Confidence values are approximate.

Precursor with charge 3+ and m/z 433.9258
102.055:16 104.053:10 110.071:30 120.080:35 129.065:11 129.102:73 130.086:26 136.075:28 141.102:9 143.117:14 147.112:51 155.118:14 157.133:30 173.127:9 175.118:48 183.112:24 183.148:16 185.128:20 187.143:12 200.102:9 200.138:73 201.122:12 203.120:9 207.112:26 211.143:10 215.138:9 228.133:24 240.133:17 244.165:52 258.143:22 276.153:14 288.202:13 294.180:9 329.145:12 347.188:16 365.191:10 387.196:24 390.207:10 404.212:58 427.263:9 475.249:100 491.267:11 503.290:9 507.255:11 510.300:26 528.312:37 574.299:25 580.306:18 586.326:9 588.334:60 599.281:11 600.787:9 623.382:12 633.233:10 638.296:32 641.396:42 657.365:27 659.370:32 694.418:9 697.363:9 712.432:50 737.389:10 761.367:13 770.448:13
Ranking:
* KQVATLAIAGAEK, probability 0.99
PTMs: none
Molecular formula: C57H102N16O18
Theoretical neutral mass: 1298.7558 Da
Precursor error: -0.2 ppm
Backbone bonds with an ion: 9 of 12
Stretches of unproven order: K1-A4
Ions assigned:
y1	147.11
y2	276.15
y3	347.19
y4	404.21
y5	475.25
y6	588.33
y7	659.37
b4	427.26
b5	528.31
b6	641.40
b7	712.43
y1-18	129.10
y1-17	130.09
y2-18	258.14
b2-17	240.13
b2-18(2+)	120.08
b5-18	510.30
b6-18	623.38
b7-18	694.42
internal AG	129.07
internal LA-28	157.13
internal LA	185.13
internal TL-28	187.14
internal AGA	200.10
internal QV-28	200.14
internal TL	215.14
internal QV	228.13
internal AGAE	329.15
immonium E	102.06

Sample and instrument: The sample is from Vibrio cholerae O1 biovar El Tor str. N16961. Conditions of this sample: material: cell lysate immunoprecipitate; genotype: wild type with SPA-tagged vcdP over-expression plasmid; treatment: anti-FLAG pull-down; medium: LB; time: mid-log phase. Enzyme used for proteolysis: trypsin. Instrument: Q Exactive Plus; fragmentation: HCD.